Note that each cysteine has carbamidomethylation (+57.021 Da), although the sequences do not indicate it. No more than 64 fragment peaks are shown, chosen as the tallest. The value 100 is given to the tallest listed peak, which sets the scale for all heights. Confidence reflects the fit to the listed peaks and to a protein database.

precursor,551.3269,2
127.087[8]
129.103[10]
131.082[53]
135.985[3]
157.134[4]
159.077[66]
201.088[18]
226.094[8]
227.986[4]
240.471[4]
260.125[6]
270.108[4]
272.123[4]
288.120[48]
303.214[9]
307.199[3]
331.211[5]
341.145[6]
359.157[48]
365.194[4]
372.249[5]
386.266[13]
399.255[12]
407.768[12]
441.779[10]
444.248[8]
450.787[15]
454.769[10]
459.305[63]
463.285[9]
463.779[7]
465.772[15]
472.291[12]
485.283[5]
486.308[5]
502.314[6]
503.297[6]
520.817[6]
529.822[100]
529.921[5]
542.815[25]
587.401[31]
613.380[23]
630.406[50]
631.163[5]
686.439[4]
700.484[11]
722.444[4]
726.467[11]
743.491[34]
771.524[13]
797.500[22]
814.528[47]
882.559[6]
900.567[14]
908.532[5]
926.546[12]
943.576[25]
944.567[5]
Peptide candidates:
1. SAEAIK[Carbamyl]GVRK	90%
Mods: carbamylation on K6; Chemical formula: C46H84N16O15; Calculated monoisotopic mass: 1100.6302 Da; Precursor mass error: +8.2 ppm; Matched intensity: 65%; Bond coverage: 6 of 9
Fragment assignments:
  129.103 y1-H2O+
  131.082 a2+
  159.077 b2+
  201.088 internal-AE
  260.125 a3+
  270.108 b3-H2O+
  272.123 internal-AEA
  288.120 b3+
  303.214 y2+
  341.145 b4-H2O+
  359.157 b4+
  372.249 y6++
  399.255 y7-NH3++
  407.768 y7++
  459.305 y4+
  463.285 y8-H2O++
  463.779 y8-NH3++
  472.291 y8++
  542.815 parent-NH3++
  613.380 y5-NH3+
  630.406 y5+
  726.467 y6-NH3+
  743.491 y6+
  797.500 y7-NH3+
  814.528 y7+
  926.546 y8-NH3+
  943.576 y8+

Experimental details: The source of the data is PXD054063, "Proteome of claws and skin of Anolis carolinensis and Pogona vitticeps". The study's record names Anolis carolinensis and Pogona vitticeps. Sample details: material: back skin. Digest: trypsin. Which instrument and fragmentation? Orbitrap Exploris 480 and HCD.